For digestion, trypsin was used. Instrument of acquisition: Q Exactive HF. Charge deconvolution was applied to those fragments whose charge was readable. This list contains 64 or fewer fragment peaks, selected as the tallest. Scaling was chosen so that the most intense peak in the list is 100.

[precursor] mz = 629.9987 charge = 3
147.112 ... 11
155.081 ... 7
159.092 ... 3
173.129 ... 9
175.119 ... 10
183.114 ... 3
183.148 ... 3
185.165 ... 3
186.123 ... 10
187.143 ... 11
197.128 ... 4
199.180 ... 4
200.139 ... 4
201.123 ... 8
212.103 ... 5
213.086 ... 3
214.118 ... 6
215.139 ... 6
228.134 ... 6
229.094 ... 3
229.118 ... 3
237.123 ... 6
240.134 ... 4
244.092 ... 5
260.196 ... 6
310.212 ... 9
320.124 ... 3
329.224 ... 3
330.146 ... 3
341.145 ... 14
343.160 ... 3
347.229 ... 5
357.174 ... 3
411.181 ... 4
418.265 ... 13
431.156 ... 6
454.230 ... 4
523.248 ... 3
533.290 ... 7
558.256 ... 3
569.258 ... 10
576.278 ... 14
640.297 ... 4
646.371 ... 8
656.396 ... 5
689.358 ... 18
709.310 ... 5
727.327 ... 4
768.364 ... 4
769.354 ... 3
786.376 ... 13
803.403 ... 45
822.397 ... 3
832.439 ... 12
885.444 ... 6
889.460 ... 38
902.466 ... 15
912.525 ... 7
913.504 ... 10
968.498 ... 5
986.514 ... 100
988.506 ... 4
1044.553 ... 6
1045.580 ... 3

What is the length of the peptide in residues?
The peptide is 18 residues long.

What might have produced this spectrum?
1. KQGFDLNVPGGEIDASLK (99%)

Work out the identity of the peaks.
y1 +K at 147.112; y2 +L at 260.196; y3 +S at 347.229; y4 +A at 418.265; y5 +D at 533.290; y6 +I at 646.371; y8 +GE at 832.439; y9 +G at 889.460; y10 +P at 986.514; b5 at 576.278; b6 +L at 689.358; b7 +N at 803.403; b8 +V at 902.466; y4-NH3^2 at 201.123; y10-H2O at 968.498; b2-NH3 at 240.134; b7-NH3 at 786.376; b8-NH3 at 885.444; int PG at 155.081; int NV-CO at 186.123; int VP at 197.128; int LN-CO at 200.139; int PGG at 212.103; int NV at 214.118; int LN at 228.134; int DL at 229.118; int GGE at 244.092; int GFD at 320.124; int PGGE at 341.145; int DLN at 343.160; int GGEI at 357.174; int PGGEI at 454.230; int PGGEID at 569.258

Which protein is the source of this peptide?
Neuroblast differentiation-associated protein AHNAK (AHNAK, Q09666), residues 5039 to 5056.

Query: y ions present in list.
y1, y2, y3, y4, y5, y6, y8, y9 and y10.